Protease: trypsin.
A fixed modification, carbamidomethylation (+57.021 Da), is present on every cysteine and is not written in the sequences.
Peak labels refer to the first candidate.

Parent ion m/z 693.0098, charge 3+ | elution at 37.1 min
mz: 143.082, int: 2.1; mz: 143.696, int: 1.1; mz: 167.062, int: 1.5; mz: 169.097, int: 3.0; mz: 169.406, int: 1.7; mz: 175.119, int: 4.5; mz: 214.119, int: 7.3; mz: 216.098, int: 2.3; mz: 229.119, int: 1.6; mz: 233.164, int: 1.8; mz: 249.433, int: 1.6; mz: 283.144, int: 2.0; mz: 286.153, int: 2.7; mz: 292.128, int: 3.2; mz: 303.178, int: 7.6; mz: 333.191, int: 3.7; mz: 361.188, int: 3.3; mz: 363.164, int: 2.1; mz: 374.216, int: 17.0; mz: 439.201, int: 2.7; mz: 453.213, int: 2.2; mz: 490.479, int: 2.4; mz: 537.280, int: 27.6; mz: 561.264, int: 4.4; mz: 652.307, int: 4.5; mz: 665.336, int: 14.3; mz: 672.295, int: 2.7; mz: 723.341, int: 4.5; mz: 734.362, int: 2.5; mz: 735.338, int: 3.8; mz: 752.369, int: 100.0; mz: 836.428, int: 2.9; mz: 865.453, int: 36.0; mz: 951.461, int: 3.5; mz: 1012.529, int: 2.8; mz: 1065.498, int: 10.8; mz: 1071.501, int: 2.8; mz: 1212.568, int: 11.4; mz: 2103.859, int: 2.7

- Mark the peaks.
  752.369 = y6; 865.453 = y7; 537.280 = y4; 374.216 = y3; 665.336 = y5; 1212.568 = b11; 1065.498 = b10; 303.178 = y2; 214.119 = b3; 652.307 = b6; 723.341 = b7; 175.119 = y1; 735.338 = y6-17; 333.191 = a4; 951.461 = b9; 361.188 = b4; 292.128 = internal YQ; 836.428 = b8; 1012.529 = y8; 286.153 = y2-17; 439.201 = internal FYQ; 734.362 = y6-18; 216.098 = internal SQ; 453.213 = internal AAFY; 363.164 = internal YQA; 143.082 = b2; 229.119 = internal LD

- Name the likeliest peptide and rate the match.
  AAAFYQALDNFISQYAQR
Posterior probability: 99%

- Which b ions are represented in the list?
  b2, b3, b4, b6, b7, b8, b9, b10 and b11.

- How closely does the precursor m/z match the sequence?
  Expected m/z 693.0094; deviation +0.5 ppm.